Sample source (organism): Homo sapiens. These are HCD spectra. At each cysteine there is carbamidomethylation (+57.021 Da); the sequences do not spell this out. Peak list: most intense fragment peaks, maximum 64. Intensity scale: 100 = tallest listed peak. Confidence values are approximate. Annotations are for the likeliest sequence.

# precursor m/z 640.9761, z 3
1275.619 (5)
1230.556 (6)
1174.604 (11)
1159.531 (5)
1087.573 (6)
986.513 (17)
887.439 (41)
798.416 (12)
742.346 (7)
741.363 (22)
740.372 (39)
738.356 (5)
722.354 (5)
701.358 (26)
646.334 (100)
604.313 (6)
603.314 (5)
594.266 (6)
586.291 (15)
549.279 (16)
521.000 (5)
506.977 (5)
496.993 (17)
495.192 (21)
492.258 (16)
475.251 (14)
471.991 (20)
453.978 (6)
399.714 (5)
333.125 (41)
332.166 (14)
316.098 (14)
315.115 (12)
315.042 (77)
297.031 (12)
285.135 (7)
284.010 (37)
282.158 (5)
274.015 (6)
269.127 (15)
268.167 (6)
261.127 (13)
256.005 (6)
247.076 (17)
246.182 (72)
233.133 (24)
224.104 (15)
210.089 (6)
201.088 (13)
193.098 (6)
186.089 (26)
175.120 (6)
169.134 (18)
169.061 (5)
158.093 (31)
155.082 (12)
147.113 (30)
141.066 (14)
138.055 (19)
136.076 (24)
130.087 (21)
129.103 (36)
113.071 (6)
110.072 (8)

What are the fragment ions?
147.113 (y1 +K) | 246.182 (y2 +V) | 475.251 (y4 +ND) | 603.314 (y5 +Q) | 740.372 (y6 +H) | 887.439 (y7 +F) | 986.513 (y8 +V) | 1087.573 (y9 +T) | 1174.604 (y10 +S) | 1275.619 (y11 +T) | 738.356 (y13(2+) +AE) | 186.089 (b2 +NA) | 333.125 (b3 +M[Oxidation]) | 129.103 (y1-H2O) | 130.087 (y1-NH3) | 586.291 (y5-NH3) | 722.354 (y6-H2O) | 169.061 (b2-NH3) | 269.127 (b3-CH4SO) | 315.115 (b3-H2O) | 316.098 (b3-NH3) | 158.093 (a2) | 332.166 (internal AM[Oxidation]L) | 110.072 (immonium H)

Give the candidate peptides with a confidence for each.
1. NAM[Oxidation]LAETSTVFHQNDVK (confidence 99%)

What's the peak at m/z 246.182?
Identity of m/z 246.182: y2 - the last 2 residues (VK), charge 1+.

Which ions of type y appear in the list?
y1, y2, y4, y5, y6, y7, y8, y9, y10, y11 and y13.

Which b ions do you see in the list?
b2 and b3.